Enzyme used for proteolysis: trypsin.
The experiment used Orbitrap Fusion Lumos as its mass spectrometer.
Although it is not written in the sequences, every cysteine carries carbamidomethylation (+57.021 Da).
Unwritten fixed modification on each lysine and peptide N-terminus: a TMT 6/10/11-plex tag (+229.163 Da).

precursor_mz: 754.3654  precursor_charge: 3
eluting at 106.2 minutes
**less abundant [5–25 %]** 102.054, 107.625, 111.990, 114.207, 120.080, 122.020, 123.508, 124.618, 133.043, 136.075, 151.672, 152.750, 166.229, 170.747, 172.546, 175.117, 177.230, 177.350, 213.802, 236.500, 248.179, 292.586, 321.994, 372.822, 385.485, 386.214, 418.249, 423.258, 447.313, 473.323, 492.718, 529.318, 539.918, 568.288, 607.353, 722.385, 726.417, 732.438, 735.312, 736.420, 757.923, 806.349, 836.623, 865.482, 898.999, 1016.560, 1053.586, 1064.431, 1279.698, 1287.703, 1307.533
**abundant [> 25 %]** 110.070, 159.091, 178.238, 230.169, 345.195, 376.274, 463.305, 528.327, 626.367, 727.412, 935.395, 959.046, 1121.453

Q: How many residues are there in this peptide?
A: A total of 15 residues.

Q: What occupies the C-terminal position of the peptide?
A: Residue: lysine (K).

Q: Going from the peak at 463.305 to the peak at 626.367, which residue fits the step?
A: The spacing of 163.062 matches tyrosine (Y), whose residue mass is 163.063.

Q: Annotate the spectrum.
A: 230.17 [whole tag]; 376.27 [y1]; 463.31 [y2]; 1121.45 [b8]; 159.09 [imm. W]; 626.37 [y3]; 935.40 [b6]; 727.41 [y4]; 806.35 [b5]; 1064.43 [b7]; 735.31 [b4]; 136.08 [imm. Y]; 102.05 [imm. E]; 1307.53 [b9]; 418.25 [a2]; 133.04 [imm. C(cam)]

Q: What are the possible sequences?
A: SECEAEEGWNLTYSK (firm, 99%)

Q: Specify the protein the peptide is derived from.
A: START domain-containing protein (STARD10, A0ABI7ZHJ0), residues 78 to 92.